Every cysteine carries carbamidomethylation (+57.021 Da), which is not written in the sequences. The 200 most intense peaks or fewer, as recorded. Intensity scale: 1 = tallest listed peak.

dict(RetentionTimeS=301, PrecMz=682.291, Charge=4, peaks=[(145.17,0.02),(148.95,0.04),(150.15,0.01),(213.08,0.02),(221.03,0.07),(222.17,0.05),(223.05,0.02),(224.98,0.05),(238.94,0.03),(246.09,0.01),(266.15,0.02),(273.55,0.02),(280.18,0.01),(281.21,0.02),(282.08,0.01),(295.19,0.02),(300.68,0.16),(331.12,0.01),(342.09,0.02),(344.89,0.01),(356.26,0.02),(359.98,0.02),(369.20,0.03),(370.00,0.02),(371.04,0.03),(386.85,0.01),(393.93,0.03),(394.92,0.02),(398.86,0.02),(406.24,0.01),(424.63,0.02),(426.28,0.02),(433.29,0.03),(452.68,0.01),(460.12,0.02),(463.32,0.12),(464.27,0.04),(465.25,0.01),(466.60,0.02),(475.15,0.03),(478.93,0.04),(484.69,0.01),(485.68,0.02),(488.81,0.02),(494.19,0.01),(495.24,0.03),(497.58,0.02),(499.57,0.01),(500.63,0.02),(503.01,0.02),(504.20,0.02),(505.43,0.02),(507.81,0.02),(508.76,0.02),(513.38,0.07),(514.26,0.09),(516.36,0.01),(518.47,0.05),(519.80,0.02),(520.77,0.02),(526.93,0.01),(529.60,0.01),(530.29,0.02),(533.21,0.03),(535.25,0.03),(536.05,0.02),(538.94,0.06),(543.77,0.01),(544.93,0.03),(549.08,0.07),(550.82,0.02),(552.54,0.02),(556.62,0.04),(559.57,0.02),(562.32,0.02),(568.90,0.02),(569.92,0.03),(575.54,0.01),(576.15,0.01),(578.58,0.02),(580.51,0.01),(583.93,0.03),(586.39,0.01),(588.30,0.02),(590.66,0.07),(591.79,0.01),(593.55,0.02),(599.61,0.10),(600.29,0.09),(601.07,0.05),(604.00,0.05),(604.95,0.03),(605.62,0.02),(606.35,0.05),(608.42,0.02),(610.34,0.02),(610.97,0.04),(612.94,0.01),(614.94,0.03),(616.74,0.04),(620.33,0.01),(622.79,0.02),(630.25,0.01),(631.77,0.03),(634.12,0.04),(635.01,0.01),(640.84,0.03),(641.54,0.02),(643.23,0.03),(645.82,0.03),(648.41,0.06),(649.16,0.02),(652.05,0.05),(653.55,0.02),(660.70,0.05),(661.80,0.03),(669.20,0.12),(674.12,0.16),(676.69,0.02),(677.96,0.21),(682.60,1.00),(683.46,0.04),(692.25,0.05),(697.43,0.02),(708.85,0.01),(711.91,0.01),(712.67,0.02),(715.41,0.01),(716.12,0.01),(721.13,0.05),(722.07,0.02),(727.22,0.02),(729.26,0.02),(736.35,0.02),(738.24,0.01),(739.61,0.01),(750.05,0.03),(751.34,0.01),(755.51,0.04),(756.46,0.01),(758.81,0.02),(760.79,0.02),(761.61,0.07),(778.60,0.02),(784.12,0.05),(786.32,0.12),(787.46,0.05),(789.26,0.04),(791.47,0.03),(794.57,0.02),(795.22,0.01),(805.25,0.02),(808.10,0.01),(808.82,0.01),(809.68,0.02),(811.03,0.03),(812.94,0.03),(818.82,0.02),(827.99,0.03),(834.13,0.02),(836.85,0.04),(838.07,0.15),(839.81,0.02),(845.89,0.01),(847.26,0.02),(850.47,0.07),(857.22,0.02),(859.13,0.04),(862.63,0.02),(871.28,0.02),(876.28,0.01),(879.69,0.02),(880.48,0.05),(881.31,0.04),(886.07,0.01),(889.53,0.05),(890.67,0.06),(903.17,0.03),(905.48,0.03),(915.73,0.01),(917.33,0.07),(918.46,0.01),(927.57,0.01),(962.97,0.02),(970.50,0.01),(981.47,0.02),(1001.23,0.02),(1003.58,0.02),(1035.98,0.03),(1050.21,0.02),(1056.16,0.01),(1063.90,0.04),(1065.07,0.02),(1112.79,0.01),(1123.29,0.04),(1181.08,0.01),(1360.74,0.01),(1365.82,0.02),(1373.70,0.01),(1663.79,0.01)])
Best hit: SGQSSRGEQHGSSSGSSSSYGQ(+0.98)HGSGSR (95%)
Formula: C103H160N40O48; Calculated mass: 2725.1309 Da; Share of listed intensity explained: 16%; Backbone bonds with an ion: 12 of 27; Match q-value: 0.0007; Protein: Hornerin (HRNR, Q86YZ3); Stretches of unproven order: S1-G2, Q3-E8, H10-S12, S13-G15, S25-R28
Annotation: y(4) 406.24, y(5) 463.32, y(6) 600.29, y(6)++ 300.68, y(7) 729.26, y(8) 786.32, y(19)++ 905.48, b(2) 145.17, b(8) 789.26, b(9) 917.33, b(12)++ 599.61, b(15)++ 715.41, b(16)++ 758.81, b(19)++ 889.53, b(22)++ 1063.90, b(4)-H2O 342.09, y(14)-H2O++ or y(14)-NH3++ 669.20, y(5) iso1 464.27, y(8) iso1 787.46, b(9) iso1 918.46

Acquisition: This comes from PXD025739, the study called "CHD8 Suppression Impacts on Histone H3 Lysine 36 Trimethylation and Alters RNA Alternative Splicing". Organism of origin: Homo sapiens. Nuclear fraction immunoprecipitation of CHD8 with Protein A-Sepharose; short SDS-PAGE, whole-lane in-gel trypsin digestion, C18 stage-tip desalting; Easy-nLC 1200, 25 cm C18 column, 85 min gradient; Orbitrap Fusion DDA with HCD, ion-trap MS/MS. For digestion, trypsin was used. Acquisition: HCD on Orbitrap Fusion. Fragment tolerance: 0.5 m/z.